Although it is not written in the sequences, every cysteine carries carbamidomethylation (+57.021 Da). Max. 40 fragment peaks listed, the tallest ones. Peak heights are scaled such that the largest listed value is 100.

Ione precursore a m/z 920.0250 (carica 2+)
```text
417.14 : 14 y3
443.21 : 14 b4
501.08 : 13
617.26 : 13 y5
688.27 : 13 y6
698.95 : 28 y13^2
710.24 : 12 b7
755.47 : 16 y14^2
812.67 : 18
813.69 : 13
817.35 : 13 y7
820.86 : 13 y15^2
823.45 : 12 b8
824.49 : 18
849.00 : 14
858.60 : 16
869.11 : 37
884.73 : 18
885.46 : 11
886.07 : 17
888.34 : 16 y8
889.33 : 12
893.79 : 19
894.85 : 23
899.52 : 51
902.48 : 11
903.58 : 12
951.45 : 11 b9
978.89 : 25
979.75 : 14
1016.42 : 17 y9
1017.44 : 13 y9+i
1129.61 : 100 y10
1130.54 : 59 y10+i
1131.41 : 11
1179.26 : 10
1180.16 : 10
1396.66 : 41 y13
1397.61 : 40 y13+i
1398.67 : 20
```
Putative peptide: VVMLPVAIQAEATVELR, probability 99%
Mass error: +1.0 ppm
Share of listed intensity explained: 53%
Bond coverage: 10 of 16

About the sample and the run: enzyme=trypsin. Precursor fragmentation: CID. MS2 resolution: low (0.5 m/z tolerance).